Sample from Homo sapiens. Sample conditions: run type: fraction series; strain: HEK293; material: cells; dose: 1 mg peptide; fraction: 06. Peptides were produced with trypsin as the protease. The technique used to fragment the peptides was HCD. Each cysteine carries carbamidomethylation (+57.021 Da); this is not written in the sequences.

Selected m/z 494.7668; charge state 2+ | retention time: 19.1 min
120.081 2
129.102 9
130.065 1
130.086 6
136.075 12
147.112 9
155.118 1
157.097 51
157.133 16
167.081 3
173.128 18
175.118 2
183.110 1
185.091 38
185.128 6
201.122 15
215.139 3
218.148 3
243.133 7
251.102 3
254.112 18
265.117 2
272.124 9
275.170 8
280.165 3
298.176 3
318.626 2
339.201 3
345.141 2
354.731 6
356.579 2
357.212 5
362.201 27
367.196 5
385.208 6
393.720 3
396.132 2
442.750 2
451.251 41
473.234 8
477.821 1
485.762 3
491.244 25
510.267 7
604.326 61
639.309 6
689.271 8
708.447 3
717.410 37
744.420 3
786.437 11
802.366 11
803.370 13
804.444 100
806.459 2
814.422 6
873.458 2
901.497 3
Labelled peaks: {"y1-H2O": 129.10, "y1-NH3": 130.09, "y1": 147.11, "a2": 157.10, "b2-H2O": 167.08, "b2": 185.09, "y2-NH3": 201.12, "int LQ[Deamidated]-CO": 215.14, "y2": 218.15, "int LQ[Deamidated]": 243.13, "b3-H2O": 254.11, "b3": 272.12, "y3": 275.17, "int PSL-H2O": 280.17, "int PSL": 298.18, "int Q[Deamidated]SGA": 345.14, "a4": 357.21, "y4": 362.20, "b4-H2O": 367.20, "b4": 385.21, "y8-H2O++": 393.72, "y9++": 451.25, "y5-H2O": 473.23, "precursor-H2O++": 485.76, "y5": 491.24, "y6": 604.33, "y7": 717.41, "y8-H2O": 786.44, "y8": 804.44, "y9": 901.50}
Sequences that fit:
1. SPSLLQ[Deamidated]SGAK: confident, 99%
PTMs: deamidation on Q6
Chemical formula: C42H73N11O16
Calculated monoisotopic mass: 987.5237 Da
Matched intensity: 79%
Observed mass: 987.519 Da
Order not shown by the fragments: none